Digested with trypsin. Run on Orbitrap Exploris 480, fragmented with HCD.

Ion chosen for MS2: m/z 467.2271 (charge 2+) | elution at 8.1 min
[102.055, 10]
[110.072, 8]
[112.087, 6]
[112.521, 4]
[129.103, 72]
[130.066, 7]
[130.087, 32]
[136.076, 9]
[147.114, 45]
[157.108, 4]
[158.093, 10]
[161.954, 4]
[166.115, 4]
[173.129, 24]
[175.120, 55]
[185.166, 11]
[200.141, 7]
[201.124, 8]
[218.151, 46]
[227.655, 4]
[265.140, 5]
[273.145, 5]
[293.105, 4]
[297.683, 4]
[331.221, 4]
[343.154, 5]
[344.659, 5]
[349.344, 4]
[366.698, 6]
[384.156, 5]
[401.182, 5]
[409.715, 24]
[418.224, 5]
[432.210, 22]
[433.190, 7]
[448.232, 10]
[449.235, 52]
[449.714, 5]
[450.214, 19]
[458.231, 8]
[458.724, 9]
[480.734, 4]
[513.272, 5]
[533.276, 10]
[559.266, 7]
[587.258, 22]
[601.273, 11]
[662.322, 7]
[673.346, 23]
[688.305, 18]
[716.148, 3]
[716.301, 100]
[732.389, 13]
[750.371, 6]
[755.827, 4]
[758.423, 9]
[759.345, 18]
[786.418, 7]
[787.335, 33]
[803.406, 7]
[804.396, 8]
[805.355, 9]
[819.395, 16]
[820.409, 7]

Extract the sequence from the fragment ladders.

Precursor (2+) at m/z 467.2271: neutral mass 932.440 Da.

The y ladder begins at 19.018 (water plus a proton) and is read from the C-terminus:
y1 147.114: +128.096 = K
y2 218.151: +71.037 = A
y4 533.276: +315.125 = possibly E + W (order not shown)
y5 662.322: +129.046 = E
Last y ion to MH+: 271.12 = possibly D + R (order not shown)

b ladder as read from the N-terminus, with a proton (1.007) as the base:
b? 401.182: +400.175 = an unresolved gap
b? 587.258: +186.076 = W
b? 716.301: +129.043 = E
b? 787.335: +71.034 = A
From: last b ion; to: whole peptide (MH+ - H2O); difference: 128.10 = K

Together the steps give <gap 271.12>EWEAK, with each open stretch written as its mass.

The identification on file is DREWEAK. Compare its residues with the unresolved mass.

DR weighs 271.128, for the gap of 271.12.
Peptide mass: 932.435 Da (calculated).

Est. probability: 99%
Interpreted peaks:
mz,ion
716.301,b5
129.103,y1-H2O
218.151,y2
147.114,y1
787.335,b6
130.087,y1-NH3
409.715,y6^2
587.258,b4
688.305,a5
759.345,a6
601.273,int(REWE)
533.276,y4
102.055,Imm-E
201.124,y2-NH3
559.266,a4
200.141,y2-H2O
662.322,y5
112.087,Imm-R-NH3
401.182,b3
384.156,b3-NH3